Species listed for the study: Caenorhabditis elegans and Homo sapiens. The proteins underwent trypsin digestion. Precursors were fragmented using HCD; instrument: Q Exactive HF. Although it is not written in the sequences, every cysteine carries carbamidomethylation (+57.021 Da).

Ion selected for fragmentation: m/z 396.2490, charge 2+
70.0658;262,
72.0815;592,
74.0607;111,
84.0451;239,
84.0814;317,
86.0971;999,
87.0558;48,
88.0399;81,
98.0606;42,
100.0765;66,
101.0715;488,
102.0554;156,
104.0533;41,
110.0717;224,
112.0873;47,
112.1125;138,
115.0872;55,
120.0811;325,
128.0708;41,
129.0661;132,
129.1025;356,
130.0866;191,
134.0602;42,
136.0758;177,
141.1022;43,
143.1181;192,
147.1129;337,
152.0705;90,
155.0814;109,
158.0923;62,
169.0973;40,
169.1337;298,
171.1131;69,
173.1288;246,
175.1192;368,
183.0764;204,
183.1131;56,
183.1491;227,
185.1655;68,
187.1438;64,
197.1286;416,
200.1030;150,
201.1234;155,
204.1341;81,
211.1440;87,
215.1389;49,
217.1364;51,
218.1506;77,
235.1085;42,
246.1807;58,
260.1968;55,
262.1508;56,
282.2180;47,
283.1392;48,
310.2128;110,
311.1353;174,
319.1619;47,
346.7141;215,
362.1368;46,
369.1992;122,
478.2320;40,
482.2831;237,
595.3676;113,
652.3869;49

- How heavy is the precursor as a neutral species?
  790.483 Da, the result of (m/z minus 1.00728) times 2.

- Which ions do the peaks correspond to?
  - 70.07: P immonium
- 72.08: V immonium
- 86.10: L/I immonium
- 110.07: H immonium
- 112.09: R-NH3 immonium
- 158.09: y1-NH3
- 169.13: a2
- 175.12: y1
- 197.13: b2
- 282.22: a3
- 310.21: b3
- 369.20: y3
- 482.28: y4
- 595.37: y5

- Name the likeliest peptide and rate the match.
  1) PVLLGHR (confidence 0.85)
2) another sequence or form (confidence 0.15)

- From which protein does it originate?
  Kettin homolog (ketn-1, V6CLP5, Caenorhabditis elegans), residues 4003 to 4009.

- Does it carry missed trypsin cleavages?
  None present.

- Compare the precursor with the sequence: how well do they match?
  The calculated m/z comes out at 396.2480, for an error of +2.6 ppm.